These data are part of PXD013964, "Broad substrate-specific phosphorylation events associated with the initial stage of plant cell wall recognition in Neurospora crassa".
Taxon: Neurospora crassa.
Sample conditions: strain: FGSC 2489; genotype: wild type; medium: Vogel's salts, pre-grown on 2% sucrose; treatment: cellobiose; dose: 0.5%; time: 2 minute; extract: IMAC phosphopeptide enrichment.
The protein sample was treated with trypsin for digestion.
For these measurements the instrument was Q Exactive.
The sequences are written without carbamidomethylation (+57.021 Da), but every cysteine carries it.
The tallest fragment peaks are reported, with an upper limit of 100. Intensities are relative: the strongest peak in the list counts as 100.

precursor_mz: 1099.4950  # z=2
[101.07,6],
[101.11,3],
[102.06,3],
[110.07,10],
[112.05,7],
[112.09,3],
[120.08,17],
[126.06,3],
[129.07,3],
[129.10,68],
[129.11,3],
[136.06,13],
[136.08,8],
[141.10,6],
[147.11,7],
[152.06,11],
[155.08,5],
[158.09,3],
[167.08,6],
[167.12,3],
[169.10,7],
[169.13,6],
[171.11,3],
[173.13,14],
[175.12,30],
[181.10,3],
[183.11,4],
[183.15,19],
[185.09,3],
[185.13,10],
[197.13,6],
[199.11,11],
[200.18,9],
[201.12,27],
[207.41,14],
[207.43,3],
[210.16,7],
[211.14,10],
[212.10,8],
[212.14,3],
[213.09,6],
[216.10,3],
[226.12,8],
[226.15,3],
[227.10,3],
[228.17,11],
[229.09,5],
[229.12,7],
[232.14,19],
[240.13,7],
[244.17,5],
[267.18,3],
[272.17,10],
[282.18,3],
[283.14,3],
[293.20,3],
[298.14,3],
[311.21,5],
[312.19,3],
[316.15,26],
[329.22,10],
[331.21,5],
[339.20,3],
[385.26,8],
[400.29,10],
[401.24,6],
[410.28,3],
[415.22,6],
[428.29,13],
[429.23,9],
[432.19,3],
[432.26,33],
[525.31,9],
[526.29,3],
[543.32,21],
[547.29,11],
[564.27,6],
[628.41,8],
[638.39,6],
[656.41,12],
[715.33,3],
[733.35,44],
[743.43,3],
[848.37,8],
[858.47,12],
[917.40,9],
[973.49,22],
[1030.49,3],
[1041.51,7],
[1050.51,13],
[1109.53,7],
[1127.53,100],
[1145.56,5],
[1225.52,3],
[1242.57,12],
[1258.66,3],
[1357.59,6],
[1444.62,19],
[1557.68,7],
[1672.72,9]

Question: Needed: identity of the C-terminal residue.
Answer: Arginine (R)

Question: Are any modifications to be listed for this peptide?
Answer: Yes. On the peptide: phosphorylation on S12.

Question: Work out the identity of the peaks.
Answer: y1 +R = 175.12, y2 +G = 232.14, y3 +V = 331.21, y4 +T = 432.26, y5 +D = 547.29, y7 +GE = 733.35, y8 +D = 848.37, y11 +PIS[Phospho] = 1225.52, b2 +KV = 228.17, b3 +T = 329.22, b4 +V = 428.29, b5 +D = 543.32, b6 +I = 656.41, b7 +S = 743.43, b8 +D = 858.47, b9 +D = 973.49, y1-NH3 = 158.09, y7-H2O = 715.33, y9-H3PO4 = 917.40, y10-H3PO4 = 1030.49, y11-H3PO4 = 1127.53, y11-H3PO4 2+ = 564.27, y12-H3PO4 = 1242.57, y13-H3PO4 = 1357.59, y14-H3PO4 = 1444.62, y15-H3PO4 = 1557.68, y16-H3PO4 = 1672.72, b2-H2O = 210.16, b2-NH3 = 211.14, b3-H2O = 311.21, b3-NH3 = 312.19, b4-H2O = 410.28, b5-H2O = 525.31, b5-NH3 = 526.29, b6-H2O = 638.39, a1 = 101.11, a2 = 200.18, a4 = 400.29, a6 = 628.41, precursor-H3PO4 2+ = 1050.51, VT-CO internal = 173.13, VT-H2O internal = 183.11, DP-CO internal = 185.09, VT internal = 201.12, DP internal = 213.09, DI internal = 229.12, TVD-H2O internal = 298.14, TVD internal = 316.15, VTVD internal = 415.22, immonium E = 102.06, immonium R-NH3 = 112.09, immonium R = 129.11

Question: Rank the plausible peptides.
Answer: KVTVDISDDPIS[Phospho]DGEDTVGR
Assignment confidence: 99%
Runners-up: none in contention

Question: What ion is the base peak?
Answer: Assignment for m/z 1127.53: y11-H3PO4, i.e. the last 11 residues (PISDGEDTVGR), charge 1+ after loss of phosphoric acid.

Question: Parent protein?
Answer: Myb transcription factor (NCU02315, V5ILL9), residues 202 to 221.

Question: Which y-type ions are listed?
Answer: y1, y2, y3, y4, y5, y7, y8 and y11.

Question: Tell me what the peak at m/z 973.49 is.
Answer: m/z 973.49: b9, the first 9 residues (KVTVDISDD), charge 1+.